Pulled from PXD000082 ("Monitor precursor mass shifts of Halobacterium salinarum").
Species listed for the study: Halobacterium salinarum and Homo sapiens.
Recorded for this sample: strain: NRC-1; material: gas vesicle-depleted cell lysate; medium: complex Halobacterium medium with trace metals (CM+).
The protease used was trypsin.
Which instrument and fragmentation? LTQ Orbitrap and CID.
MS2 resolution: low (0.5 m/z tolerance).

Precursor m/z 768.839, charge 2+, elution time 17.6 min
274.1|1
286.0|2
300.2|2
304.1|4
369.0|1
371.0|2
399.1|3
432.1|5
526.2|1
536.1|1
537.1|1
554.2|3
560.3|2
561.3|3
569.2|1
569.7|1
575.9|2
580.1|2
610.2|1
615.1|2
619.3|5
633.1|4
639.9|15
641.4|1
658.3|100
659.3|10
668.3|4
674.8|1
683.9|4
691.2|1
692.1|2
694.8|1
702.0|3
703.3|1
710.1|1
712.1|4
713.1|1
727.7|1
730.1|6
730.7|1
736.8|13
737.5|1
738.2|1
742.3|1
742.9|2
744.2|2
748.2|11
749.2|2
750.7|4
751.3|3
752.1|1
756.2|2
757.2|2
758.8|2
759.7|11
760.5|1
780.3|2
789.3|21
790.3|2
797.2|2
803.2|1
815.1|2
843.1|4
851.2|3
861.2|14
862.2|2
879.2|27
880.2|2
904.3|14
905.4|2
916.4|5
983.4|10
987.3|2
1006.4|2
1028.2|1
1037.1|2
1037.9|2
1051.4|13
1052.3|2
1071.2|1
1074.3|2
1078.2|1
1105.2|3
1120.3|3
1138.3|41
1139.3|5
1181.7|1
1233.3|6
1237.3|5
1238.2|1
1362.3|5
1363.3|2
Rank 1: LGEVSM[Oxidation]DMPEQER
ID confidence: 99%
Modifications: oxidation on M6; Theoretical neutral mass: 1535.6596 Da; Explained intensity: 72%; Cleavages seen: 11 of 12; Protein match: Elongation factor 2 (fusA, Q9HM85); Protein positions: 505-517; Order taken from the database: L1-G2
Matched peaks: y2-H2O = 286.0, b3 = 300.2, y2 = 304.1, a4 = 371.0, b4 = 399.1, y3 = 432.1, y4 = 561.3, y10(2+) = 619.3, b6 = 633.1, y5 = 658.3, y5 isotope = 659.3, y11(2+) = 683.9, b7-H2O = 730.1, b7 = 748.2, b7 isotope = 749.2, parent-H2O(2+) = 759.7, y6 = 789.3, y6 isotope = 790.3, b8-H2O = 861.2, b8-H2O isotope = 862.2, b8 = 879.2, b8 isotope = 880.2, y7 = 904.3, y7 isotope = 905.4, y8 = 1051.4, y8 isotope = 1052.3, b10 = 1105.2, y9-H2O = 1120.3, y9 = 1138.3, y9 isotope = 1139.3, b11 = 1233.3, y10 = 1237.3, y10 isotope = 1238.2, b12 = 1362.3, b12 isotope = 1363.3